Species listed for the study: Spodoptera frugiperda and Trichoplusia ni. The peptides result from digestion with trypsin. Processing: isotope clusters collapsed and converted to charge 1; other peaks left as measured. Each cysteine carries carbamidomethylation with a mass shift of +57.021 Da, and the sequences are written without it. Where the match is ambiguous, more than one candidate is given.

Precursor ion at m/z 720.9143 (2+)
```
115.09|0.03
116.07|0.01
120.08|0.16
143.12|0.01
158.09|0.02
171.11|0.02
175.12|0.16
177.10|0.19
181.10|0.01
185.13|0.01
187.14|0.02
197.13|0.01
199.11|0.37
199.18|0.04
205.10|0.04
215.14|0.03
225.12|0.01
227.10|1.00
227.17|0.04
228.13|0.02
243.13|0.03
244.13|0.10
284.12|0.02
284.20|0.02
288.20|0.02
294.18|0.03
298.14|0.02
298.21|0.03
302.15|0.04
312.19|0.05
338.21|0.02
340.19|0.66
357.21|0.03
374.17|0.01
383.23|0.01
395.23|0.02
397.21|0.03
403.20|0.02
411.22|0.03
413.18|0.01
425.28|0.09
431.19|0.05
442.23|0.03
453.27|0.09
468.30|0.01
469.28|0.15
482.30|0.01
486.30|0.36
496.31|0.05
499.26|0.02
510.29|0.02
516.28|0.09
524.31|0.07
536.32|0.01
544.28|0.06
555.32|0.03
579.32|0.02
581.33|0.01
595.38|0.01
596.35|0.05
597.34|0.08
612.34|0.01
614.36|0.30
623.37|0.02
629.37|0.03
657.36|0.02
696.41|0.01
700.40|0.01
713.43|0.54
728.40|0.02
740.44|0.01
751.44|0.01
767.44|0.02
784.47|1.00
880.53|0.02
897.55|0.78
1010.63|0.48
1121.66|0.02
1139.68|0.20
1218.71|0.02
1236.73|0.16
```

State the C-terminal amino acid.
Arginine, written R.

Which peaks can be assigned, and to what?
{"y1 +R": 175.12, "y2 +I": 288.20, "y4 +PT": 486.30, "y5 +Q": 614.36, "y6 +V": 713.43, "y7 +A": 784.47, "y8 +L": 897.55, "y9 +L": 1010.63, "y10 +E": 1139.68, "y11 +P": 1236.73, "b2 +GF": 205.10, "b3 +P": 302.15, "b4 +E": 431.19, "b5 +L": 544.28, "b6 +L": 657.36, "b7 +A": 728.40, "y1-NH3": 158.09, "y4-H2O": 468.30, "y4-NH3": 469.28, "y5-H2O": 596.35, "y5-NH3": 597.34, "y6-NH3": 696.41, "y7-NH3": 767.44, "y8-NH3": 880.53, "y10-H2O": 1121.66, "y11-H2O": 1218.71, "b4-H2O": 413.18, "a2": 177.10, "a4": 403.20, "a5": 516.28, "a6": 629.37, "a7": 700.40, "int. AV-CO": 143.12, "int. AV": 171.11, "int. PT-H2O": 181.10, "int. LA": 185.13, "int. TI-CO": 187.14, "int. TI-H2O": 197.13, "int. PT": 199.11, "int. LL-CO": 199.18, "int. TI": 215.14, "int. EL-H2O": 225.12, "int. PE": 227.10, "int. LL": 227.17, "int. VQ": 228.13, "int. EL": 243.13, "int. LAV": 284.20, "int. PTI-H2O": 294.18, "int. LLA": 298.21, "int. PTI": 312.19, "int. PEL": 340.19, "int. FPE": 374.17, "int. PELL": 453.27, "int. PELLA": 524.31, "int. PELLAV": 623.37, "imm. F": 120.08}

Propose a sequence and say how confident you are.
GFPELLAVQPTIR (0.99)

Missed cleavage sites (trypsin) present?
Zero.

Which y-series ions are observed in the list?
y1, y2, y4, y5, y6, y7, y8, y9, y10 and y11.

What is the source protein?
Mitochondrial amidoxime reducing component 2 (LOC118275502, A0A9R0DDQ3, Spodoptera frugiperda), residues 96 to 108; it is shared, with other genes numbering 1.

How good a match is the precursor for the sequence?
The calculated m/z comes out at 720.9141, for an error of +0.3 ppm.